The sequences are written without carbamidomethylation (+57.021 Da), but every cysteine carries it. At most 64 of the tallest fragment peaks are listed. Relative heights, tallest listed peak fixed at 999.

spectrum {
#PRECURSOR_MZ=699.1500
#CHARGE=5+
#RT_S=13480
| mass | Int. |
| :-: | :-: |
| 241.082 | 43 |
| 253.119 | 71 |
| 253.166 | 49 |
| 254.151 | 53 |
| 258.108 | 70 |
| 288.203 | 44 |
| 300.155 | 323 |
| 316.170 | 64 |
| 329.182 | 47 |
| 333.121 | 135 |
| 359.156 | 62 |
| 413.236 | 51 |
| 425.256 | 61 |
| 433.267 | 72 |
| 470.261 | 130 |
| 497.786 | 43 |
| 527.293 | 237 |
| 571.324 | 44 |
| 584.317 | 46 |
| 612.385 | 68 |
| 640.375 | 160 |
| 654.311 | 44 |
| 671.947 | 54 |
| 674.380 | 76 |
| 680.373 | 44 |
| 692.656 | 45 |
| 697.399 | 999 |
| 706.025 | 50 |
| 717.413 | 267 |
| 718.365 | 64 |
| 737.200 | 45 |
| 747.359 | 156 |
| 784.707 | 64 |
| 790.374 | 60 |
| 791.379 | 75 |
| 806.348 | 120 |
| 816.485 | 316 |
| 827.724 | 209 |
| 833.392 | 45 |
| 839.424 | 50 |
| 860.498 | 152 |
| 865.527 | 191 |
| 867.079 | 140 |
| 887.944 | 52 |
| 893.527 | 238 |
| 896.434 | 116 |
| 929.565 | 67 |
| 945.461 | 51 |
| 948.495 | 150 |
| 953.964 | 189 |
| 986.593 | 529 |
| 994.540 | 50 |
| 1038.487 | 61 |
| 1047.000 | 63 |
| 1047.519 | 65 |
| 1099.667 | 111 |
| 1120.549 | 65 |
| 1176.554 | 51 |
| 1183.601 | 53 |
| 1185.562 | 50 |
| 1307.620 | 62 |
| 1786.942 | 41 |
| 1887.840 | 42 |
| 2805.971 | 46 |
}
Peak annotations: 948.495 y(8), 1307.620 y(11) +ETE, 654.311 y(11)++, 718.365 y(12)++ +K, 839.424 y(14)++ +LE, 896.434 y(15)++ +N, 953.964 y(16)++ +D, 1047.000 y(17)++ +W, 1120.549 y(18)++ +F, 747.359 y(18)+++, 790.374 y(19)+++ +E, 527.293 b(4), 640.375 b(5) +L, 697.399 b(6) +G, 893.527 b(8) +PV, 497.786 b(9)++ +T, 887.944 y(15)-NH3++, 945.461 y(16)-NH3++, 1038.487 y(17)-NH3++, 1176.554 y(19)-NH3++, 253.166 b(2)-NH3, 680.373 b(6)-NH3, 612.385 a(5), 865.527 a(8), 254.151 int. GPV, 258.108 int. EQ, 300.155 int. EGL, 329.182 int. VTQ, 359.156 int. TQE
Candidates, best first:
1. LREQLGPVTQEFWDNLEKETEGLRQEMSK via the M+1 peak [80%]
2. LREQLGPVTQ[+0.9840]EFWDNLEKETEGLRQEMSK [10%]
Deamidation and a 13C precursor both add about 1 Da.
Source protein: Apolipoprotein A-I (APOA1, P02647) | Species: Homo sapiens | Precursor neutral mass: 3490.714 Da (M+1 peak)

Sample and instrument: The material is from Homo sapiens. Experimental condition: material: colon mucosa biopsy (sigmoid); clinical group: healthy control; method: nanoLC C18, Q Exactive Plus, positive DDA, label-free. Proteins were proteolysed with trypsin. Peptide fragmentation: HCD.